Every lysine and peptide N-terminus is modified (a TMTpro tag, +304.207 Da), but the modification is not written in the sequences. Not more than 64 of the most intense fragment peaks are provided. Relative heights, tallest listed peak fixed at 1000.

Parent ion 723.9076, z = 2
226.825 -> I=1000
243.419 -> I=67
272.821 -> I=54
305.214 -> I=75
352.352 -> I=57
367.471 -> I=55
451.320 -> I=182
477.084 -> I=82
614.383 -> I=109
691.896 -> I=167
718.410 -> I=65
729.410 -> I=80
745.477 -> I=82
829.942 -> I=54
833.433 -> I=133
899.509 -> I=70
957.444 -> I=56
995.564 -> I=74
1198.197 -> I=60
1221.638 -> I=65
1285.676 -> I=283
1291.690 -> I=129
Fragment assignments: 451.320: y1 +K, 614.383: y2 +Y, 729.410: y3 +D, 899.509: y5 +GI, 718.410: b4, 833.433: b5 +D, 305.214: cleaved tag
Sequences that fit:
1) ENGIDYK [95%]
Modified residues: only the fixed ones
Elemental formula: C52[13C]14H105N11[15N]4O20
Calculated mass: 1445.8011 Da
Explained intensity: 24%
Cleavages seen: 4 of 6
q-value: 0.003
Stretches of unproven order: E1-N2, G3-I4

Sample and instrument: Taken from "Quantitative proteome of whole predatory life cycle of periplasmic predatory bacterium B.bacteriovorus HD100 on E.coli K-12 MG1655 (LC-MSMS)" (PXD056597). In terms of species, the sample is from Bdellovibrio bacteriovorus HD100. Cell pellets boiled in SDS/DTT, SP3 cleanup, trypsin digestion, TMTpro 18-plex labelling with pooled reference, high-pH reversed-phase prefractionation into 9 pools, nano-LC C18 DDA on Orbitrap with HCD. Protein digestion was performed with trypsin. Analysis was carried out on Orbitrap Fusion Lumos.